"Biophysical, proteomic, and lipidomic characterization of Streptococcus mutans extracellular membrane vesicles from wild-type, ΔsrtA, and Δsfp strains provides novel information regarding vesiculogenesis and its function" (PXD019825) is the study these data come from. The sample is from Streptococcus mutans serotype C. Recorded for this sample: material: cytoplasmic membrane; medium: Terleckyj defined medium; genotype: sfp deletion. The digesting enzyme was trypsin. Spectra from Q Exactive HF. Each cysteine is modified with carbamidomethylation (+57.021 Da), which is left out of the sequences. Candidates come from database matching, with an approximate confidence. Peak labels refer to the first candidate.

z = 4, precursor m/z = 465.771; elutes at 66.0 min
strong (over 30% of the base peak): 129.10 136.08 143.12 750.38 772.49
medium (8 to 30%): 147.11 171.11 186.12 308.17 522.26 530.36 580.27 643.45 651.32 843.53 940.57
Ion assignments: 147.11 = y1, 530.36 = y5, 643.45 = y6, 772.49 = y7, 843.53 = y8, 940.57 = y9, 171.11 = b2, 129.10 = y1-H2O, 143.12 = a2, 186.12 = internal-GK, 308.17 = internal-VAH
Best candidate: AVVAHVDIDPAEIGKVVK
Reliability: 90%
Chemical formula: C84H142N22O25; Monoisotopic mass: 1859.0516 Da; Intensity explained: 71%; Bonds covered: 7 of 17; Precursor neutral mass: 1859.055 Da